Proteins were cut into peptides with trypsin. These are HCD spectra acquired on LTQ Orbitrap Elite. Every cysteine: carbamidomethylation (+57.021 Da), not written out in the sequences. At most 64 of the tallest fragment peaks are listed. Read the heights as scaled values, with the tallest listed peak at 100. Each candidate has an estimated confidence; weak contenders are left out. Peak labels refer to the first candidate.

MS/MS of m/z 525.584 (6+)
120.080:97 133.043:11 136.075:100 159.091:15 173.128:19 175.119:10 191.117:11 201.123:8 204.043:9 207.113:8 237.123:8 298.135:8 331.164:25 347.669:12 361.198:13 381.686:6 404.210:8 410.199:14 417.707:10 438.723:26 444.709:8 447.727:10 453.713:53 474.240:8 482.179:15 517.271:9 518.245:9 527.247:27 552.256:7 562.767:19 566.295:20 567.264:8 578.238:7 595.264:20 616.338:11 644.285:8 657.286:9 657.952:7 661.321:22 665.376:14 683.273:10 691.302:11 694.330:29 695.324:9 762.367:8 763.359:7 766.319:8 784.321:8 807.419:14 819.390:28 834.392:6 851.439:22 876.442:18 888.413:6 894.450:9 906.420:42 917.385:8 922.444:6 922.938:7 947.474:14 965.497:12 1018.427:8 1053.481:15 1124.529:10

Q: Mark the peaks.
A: 175.119 y1 +R | 361.198 y2 +W | 661.321 y4 +HY | 331.164 y4(2+) | 762.367 y5 +T | 381.686 y5(2+) | 819.390 y6 +G | 410.199 y6(2+) | 906.420 y7 +S | 453.713 y7(2+) | 1053.481 y8 +F | 527.247 y8(2+) | 1124.529 y9 +A | 562.767 y9(2+) | 657.286 y17(3+) | 482.179 b4 | 595.264 b5 +L | 298.135 b5(2+) | 694.330 b6 +V | 347.669 b6(2+) | 807.419 b7 +L | 404.210 b7(2+) | 894.450 b8 +S | 447.727 b8(2+) | 965.497 b9 +A | 644.285 y4-17 | 888.413 y7-18 | 444.709 y7-18(2+) | 518.245 y8-18(2+) | 876.442 b8-18 | 438.723 b8-18(2+) | 947.474 b9-18 | 474.240 b9-18(2+) | 922.444 b18-18(2+) | 922.938 b18-17(2+) | 133.043 a1 | 173.128 LS-28 internal | 201.123 LS internal | 120.080 F immonium | 136.075 Y immonium | 159.091 W immonium

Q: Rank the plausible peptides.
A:
- CSPHLVLSALTSDNHGATYAFSGTHYWR - near certain, 99%

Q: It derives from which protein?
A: Hemopexin (HPX, P02790), residues 257 to 284.

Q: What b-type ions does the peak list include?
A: b4, b5, b6, b7, b8 and b9.

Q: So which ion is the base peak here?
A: At m/z 136.075: Y immonium, corresponding to the immonium ion of tyrosine.

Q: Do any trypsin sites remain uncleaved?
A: None.